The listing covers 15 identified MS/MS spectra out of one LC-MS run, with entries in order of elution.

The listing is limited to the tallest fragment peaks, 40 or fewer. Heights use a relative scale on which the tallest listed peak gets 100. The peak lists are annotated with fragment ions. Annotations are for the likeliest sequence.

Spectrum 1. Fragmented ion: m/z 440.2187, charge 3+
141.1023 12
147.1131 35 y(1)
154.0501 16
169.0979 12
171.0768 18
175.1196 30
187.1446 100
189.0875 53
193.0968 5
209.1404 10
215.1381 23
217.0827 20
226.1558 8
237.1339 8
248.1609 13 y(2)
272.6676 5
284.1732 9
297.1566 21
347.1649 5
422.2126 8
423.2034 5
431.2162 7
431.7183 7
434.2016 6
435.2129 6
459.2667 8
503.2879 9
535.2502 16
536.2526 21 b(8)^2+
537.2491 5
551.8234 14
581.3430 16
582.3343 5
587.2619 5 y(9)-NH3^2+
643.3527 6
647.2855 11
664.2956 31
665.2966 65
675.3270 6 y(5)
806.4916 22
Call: KQYSHTYYTK (very likely)

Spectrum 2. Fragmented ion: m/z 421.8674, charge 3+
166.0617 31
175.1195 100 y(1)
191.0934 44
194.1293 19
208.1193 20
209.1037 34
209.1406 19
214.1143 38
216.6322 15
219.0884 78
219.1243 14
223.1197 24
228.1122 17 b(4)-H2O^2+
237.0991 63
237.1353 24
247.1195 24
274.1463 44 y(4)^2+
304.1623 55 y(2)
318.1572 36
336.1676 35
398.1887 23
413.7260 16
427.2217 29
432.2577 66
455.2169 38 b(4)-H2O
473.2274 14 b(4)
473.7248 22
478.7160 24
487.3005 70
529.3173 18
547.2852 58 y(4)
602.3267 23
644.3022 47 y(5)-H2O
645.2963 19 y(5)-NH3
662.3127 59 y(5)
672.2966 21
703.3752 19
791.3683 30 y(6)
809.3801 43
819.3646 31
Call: GVC(cam)REDSRER (near certain)

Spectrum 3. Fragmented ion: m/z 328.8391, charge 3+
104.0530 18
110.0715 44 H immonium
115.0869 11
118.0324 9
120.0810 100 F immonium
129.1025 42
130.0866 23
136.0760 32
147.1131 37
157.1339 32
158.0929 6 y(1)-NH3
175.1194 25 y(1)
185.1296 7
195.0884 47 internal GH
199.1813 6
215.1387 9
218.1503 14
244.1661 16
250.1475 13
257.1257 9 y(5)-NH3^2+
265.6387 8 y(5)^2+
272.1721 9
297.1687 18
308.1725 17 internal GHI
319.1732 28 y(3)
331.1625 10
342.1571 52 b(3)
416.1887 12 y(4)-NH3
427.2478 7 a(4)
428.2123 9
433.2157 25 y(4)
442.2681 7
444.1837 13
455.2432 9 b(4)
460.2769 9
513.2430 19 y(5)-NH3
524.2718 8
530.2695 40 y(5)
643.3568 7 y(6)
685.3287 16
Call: FGHIPNGSR (near certain)

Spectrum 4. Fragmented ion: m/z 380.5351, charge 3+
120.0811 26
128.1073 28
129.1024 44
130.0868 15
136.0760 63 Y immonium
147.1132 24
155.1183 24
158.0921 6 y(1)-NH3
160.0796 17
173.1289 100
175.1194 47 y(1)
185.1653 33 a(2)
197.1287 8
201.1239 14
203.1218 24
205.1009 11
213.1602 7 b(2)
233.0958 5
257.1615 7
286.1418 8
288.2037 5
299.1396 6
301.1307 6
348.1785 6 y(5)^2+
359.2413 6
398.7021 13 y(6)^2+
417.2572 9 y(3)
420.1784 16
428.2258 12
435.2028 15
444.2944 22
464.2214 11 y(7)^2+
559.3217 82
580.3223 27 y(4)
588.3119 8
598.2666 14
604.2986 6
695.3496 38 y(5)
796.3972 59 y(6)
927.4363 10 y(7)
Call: IVMTDYNKR (near certain)

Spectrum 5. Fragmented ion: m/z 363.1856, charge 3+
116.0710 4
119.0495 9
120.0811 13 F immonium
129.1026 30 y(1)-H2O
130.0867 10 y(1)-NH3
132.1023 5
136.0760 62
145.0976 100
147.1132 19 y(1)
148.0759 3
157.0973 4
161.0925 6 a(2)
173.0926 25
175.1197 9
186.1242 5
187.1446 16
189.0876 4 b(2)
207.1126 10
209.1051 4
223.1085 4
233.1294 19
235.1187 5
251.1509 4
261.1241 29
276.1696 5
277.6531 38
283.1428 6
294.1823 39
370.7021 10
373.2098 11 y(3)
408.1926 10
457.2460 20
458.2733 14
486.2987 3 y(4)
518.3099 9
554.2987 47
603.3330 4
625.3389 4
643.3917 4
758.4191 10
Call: TSFEHLPEK (very likely)

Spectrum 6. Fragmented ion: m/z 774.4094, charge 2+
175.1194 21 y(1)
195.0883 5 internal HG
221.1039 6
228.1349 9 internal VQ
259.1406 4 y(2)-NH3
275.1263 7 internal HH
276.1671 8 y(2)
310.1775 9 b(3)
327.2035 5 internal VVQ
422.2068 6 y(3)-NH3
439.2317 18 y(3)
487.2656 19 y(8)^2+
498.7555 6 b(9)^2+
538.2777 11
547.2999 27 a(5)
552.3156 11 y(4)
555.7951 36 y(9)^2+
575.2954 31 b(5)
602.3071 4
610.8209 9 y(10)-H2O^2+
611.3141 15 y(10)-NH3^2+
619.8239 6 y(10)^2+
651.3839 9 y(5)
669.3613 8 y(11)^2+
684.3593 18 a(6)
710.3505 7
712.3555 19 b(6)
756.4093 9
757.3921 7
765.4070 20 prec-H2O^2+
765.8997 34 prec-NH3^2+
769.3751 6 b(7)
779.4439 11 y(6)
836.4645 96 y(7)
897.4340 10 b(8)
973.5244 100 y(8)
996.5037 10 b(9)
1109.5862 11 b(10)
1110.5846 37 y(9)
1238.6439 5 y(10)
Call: (pyro)-QVVQHHGQVIYTR (near certain)

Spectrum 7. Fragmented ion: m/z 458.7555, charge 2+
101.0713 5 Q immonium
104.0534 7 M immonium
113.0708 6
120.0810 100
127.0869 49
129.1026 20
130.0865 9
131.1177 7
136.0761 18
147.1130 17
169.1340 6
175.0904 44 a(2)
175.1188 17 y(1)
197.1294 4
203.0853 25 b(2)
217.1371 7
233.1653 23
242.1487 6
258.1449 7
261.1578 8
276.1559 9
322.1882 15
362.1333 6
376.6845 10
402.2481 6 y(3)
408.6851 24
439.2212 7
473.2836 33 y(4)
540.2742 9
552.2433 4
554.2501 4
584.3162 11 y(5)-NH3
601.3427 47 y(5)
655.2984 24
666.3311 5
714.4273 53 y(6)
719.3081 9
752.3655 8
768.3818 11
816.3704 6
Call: AMLQANIR (near certain)

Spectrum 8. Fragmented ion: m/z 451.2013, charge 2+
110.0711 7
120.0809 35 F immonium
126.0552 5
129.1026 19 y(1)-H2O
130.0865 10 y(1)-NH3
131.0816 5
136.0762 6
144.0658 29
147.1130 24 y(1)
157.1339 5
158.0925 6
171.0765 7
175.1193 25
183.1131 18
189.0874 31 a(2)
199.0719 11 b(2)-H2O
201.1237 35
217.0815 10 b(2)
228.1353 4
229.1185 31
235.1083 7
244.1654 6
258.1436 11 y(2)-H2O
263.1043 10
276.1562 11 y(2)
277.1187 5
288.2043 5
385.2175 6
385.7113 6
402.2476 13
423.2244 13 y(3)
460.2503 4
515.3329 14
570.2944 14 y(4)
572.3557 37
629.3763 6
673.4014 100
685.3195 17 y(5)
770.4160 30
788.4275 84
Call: DTDFFEK (near certain)

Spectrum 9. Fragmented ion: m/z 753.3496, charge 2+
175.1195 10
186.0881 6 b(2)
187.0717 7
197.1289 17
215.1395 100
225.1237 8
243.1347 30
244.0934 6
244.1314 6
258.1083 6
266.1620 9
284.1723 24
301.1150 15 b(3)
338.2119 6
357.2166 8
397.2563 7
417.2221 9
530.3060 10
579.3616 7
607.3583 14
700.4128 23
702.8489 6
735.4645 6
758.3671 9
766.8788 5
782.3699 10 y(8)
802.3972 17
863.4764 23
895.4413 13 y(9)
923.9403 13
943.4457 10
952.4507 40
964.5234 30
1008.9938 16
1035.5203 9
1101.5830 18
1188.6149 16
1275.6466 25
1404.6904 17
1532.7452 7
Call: ANDFYIAGESYAGK (very likely)
Likely also present: EILGGGEAQESSHTYGLLNQR/3 at m/z 753.71, with 175.1195 (y(1)) | 243.1347 (b(2)) | 417.2221 (y(3)) | 530.3060 (y(4)) | 700.4128 (y(6)) | 863.4764 (y(7)) | 964.5234 (y(8)) | 1101.5830 (y(9)) | 1188.6149 (y(10)) | 1275.6466 (y(11)) | 1404.6904 (y(12)) | 1532.7452 (y(13))

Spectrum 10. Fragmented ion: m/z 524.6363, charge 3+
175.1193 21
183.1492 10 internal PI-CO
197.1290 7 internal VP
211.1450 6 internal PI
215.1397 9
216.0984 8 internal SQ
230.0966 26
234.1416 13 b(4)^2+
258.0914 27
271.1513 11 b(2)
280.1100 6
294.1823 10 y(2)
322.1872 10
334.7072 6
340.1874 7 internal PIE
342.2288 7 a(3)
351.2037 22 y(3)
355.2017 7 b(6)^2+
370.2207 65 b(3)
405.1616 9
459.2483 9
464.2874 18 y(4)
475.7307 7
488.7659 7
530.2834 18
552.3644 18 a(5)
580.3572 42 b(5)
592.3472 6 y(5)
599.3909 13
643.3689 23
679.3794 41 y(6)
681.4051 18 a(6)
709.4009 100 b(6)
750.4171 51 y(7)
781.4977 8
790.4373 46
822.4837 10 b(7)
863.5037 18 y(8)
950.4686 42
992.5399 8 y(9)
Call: NRVPIEIASQLGFK (near certain)

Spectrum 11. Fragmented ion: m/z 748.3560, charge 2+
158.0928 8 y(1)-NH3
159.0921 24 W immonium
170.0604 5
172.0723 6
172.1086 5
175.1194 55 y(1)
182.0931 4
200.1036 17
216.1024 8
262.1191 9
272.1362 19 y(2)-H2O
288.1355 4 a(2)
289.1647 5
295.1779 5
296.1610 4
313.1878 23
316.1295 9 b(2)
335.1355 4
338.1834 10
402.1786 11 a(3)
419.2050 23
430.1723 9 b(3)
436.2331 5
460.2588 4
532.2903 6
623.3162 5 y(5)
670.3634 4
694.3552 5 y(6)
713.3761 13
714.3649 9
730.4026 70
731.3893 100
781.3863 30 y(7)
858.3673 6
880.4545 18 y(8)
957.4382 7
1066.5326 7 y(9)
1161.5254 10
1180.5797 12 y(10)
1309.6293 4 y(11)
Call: WENWVSAAYVDR (near certain)

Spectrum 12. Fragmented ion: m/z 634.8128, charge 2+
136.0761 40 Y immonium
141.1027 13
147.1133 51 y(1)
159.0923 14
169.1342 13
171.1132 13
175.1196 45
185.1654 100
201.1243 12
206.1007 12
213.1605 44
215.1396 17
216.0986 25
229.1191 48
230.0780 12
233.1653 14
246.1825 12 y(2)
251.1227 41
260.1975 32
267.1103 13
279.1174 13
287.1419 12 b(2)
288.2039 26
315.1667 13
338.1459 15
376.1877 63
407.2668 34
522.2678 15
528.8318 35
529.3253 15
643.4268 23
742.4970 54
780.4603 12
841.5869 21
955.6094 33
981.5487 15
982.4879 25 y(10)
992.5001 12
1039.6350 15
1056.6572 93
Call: (ac)-MLGSGDSGYIVK (very likely)

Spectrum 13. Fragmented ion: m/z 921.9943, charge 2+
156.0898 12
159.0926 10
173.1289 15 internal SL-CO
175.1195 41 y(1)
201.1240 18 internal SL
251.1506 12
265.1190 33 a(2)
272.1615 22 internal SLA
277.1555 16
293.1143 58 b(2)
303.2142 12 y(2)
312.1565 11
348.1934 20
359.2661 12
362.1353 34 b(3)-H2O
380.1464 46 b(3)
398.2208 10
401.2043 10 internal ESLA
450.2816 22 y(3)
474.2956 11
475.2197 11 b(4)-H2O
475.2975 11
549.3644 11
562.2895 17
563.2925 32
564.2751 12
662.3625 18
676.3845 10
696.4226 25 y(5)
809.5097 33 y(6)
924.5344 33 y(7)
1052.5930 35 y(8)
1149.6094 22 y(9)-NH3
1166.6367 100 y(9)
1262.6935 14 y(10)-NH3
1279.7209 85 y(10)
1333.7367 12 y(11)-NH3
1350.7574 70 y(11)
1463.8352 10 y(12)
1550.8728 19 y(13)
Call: YESLALNQDIFVFKR (near certain)

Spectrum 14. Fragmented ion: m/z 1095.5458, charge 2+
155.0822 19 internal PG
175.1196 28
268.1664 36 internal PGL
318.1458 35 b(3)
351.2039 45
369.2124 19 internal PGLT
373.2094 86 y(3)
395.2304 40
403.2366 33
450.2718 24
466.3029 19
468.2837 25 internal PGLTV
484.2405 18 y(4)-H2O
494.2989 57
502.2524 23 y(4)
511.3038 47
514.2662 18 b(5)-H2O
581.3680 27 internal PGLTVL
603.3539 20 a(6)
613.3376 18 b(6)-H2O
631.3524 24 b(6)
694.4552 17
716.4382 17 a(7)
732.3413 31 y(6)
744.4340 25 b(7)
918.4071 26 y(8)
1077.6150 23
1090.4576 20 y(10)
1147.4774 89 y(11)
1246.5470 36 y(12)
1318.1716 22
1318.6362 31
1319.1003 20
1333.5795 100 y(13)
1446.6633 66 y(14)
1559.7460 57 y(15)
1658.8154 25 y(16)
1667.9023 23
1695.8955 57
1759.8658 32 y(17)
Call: YPGLTVLLSVGGDADTEEPEK (near certain)

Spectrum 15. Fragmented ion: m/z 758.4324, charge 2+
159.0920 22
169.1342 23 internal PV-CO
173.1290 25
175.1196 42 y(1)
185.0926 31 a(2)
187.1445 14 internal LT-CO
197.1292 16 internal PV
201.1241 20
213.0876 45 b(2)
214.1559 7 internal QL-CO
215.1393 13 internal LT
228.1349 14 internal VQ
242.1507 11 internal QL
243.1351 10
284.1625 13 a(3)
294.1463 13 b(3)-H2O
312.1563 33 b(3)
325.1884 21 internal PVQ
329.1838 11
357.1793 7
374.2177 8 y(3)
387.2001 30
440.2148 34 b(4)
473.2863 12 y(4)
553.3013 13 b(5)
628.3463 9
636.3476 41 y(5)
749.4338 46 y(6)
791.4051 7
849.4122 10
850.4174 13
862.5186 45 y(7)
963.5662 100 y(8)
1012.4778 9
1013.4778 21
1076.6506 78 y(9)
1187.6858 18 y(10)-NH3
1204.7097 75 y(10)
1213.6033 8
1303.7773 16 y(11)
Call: DPVQLTLLYVQAR (near certain)

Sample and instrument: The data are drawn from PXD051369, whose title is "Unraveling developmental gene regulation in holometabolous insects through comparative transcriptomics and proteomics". The specimen is from Bombyx mori. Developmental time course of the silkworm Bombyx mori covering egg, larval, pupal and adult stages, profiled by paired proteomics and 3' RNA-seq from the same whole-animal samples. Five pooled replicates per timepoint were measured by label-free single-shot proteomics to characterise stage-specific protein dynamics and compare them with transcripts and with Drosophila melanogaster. Experimental condition: material: whole animal; time: pupa, day 3 post-pupation; stage: pupa. Protease: trypsin. Tandem mass spectra were obtained on Orbitrap Exploris 480 by means of HCD fragmentation.